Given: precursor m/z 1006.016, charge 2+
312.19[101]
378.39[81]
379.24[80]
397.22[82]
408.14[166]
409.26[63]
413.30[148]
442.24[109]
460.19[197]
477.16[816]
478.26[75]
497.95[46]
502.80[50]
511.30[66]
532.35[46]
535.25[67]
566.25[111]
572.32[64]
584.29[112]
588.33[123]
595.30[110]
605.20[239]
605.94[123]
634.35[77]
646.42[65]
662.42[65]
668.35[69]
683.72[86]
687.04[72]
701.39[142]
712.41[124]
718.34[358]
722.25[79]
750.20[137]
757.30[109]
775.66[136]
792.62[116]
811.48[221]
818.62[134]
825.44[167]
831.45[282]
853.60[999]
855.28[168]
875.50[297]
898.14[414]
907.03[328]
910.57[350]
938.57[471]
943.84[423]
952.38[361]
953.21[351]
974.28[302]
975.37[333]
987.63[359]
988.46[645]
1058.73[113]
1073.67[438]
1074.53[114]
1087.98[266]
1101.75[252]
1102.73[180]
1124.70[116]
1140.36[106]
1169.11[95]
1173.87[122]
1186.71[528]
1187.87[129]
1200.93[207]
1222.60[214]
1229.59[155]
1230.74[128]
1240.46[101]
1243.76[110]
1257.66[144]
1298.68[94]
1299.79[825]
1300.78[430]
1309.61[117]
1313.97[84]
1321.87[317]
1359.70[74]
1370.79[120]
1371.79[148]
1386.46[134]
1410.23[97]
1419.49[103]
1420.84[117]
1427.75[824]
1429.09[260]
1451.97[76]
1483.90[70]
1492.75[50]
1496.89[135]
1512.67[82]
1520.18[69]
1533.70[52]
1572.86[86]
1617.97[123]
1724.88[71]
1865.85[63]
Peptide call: VVPVSLSEVYLLQC[Carbamidomethyl]NM[Dioxidation]K (85%)
PTMs: carbamidomethylation on C14 and dioxidation on M16; Theoretical neutral mass: 2010.0166 Da; Explained intensity: 29%; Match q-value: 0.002; Protein match: Protein TANC2 (TANC2, Q9HCD6); Observed mass: 2010.017 Da; Stretches of unproven order: P3-L6, S7-E8, C14-K17
Fragment ions: 566.25 is y4-H2O, 584.29 is y4, 595.30 is b6, 712.41 is y5, 811.48 is b8, 825.44 is y6, 898.14 is y15-H2O++, 907.03 is y15++, 910.57 is b9, 938.57 is y7, 1073.67 is b10, 1074.53 is b10 isotope, 1186.71 is b11, 1187.87 is b11 isotope, 1299.79 is b12, 1300.78 is b12 isotope, 1427.75 is b13

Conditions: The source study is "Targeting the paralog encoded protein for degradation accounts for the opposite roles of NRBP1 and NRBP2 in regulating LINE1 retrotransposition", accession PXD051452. The material is from Homo sapiens. Sample conditions: strain: MCF-7; material: cells; extract: immunoprecipitate, in-gel trypsin digest. Protease: trypsin. Fragment tolerance: 0.5 m/z.